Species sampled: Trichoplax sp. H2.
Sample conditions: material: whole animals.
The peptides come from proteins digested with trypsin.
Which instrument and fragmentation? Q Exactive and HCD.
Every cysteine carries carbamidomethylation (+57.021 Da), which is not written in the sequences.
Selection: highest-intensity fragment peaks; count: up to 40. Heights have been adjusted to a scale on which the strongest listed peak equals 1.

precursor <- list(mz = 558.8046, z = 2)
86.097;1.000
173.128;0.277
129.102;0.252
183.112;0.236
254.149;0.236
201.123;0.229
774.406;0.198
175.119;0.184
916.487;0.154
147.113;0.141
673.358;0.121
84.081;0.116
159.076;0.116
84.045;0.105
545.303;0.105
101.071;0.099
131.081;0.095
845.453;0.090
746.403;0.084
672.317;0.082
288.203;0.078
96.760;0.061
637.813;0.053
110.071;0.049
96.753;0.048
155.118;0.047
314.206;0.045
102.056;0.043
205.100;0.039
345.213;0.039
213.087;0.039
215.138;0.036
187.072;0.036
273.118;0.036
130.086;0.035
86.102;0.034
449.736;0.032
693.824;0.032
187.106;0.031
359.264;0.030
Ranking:
#1 LSAATQQELR: 0.99
Modified residues: none
Monoisotopic mass: 1115.5935 Da
Precursor mass error: +1.0 ppm
Explained intensity: 71%
Protein: Uncharacterized protein (TRIADDRAFT_59982, B3S6Z5)
Position in protein: 311-320
Observed mass: 1115.595 Da
Order taken from the database: L1-S2, Q7-E8
Fragment annotation:
86.097;1.000 (imm. L/I)
173.128;0.277 (a2)
129.102;0.252 (unknown)
183.112;0.236 (b2-H2O)
254.149;0.236 (b3-H2O)
201.123;0.229 (b2)
774.406;0.198 (y6)
175.119;0.184 (y1)
916.487;0.154 (y8)
147.113;0.141 (unknown)
673.358;0.121 (y5)
84.081;0.116 (unknown)
159.076;0.116 (int SA)
84.045;0.105 (imm. E-H2O)
545.303;0.105 (y4)
101.071;0.099 (imm. Q)
131.081;0.095 (int SA-CO)
845.453;0.090 (y7)
746.403;0.084 (unknown)
672.317;0.082 (unknown)
288.203;0.078 (y2)
96.760;0.061 (unknown)
637.813;0.053 (unknown)
110.071;0.049 (unknown)
96.753;0.048 (unknown)
155.118;0.047 (unknown)
314.206;0.045 (unknown)
102.056;0.043 (imm. E)
205.100;0.039 (unknown)
345.213;0.039 (unknown)
213.087;0.039 (unknown)
215.138;0.036 (unknown)
187.072;0.036 (unknown)
273.118;0.036 (unknown)
130.086;0.035 (unknown)
86.102;0.034 (unknown)
449.736;0.032 (y8-H2O++)
693.824;0.032 (unknown)
187.106;0.031 (unknown)
359.264;0.030 (unknown)